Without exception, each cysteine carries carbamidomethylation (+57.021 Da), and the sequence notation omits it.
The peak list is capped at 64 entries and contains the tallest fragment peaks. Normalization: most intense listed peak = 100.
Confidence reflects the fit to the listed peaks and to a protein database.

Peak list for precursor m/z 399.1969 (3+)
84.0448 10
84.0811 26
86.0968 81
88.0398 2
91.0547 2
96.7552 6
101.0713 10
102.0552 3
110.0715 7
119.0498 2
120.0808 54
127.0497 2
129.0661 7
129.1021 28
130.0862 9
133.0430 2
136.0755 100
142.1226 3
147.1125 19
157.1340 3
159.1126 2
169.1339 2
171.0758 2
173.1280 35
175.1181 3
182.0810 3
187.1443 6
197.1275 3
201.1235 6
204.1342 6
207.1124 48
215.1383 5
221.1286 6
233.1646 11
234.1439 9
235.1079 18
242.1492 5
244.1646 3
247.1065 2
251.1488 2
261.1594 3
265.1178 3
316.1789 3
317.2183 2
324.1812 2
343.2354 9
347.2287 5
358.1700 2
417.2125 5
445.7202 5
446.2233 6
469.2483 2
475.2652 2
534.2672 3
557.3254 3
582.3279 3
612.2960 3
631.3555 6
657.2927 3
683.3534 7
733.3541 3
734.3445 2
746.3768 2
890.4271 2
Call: AYAGSDFHISK - almost certain, 99%
Mods: none; Monoisotopic mass: 1194.5669 Da; Bond coverage: 8 of 10; Protein: Uridylate-specific endoribonuclease (TRIADDRAFT_37961, B3S1B2); Protein positions: 40-50; Neutral mass: 1194.569 Da; Order not fixed by the main ion series: A1-Y2, F7-H8
Assignments: 84.0811 = imm. K-NH3, 86.0968 = imm. L/I, 88.0398 = imm. D, 101.0713 = int(AG-CO), 110.0715 = imm. H, 120.0808 = imm. F, 129.0661 = int(AG), 129.1021 = y1-H2O+, 130.0862 = y1-NH3+, 136.0755 = imm. Y, 147.1125 = y1+, 173.1280 = int(IS-CO), 201.1235 = int(IS), 207.1124 = a2+, 234.1439 = y2+, 235.1079 = b2+, 251.1488 = int(HI), 316.1789 = y5++, 347.2287 = y3+, 417.2125 = y7++, 445.7202 = y8++, 631.3555 = y5+, 746.3768 = y6+, 890.4271 = y8+

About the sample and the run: The material is from Trichoplax sp. H2. Sample conditions: material: whole animals. Peptides were produced with trypsin as the protease. Acquired on Q Exactive with HCD.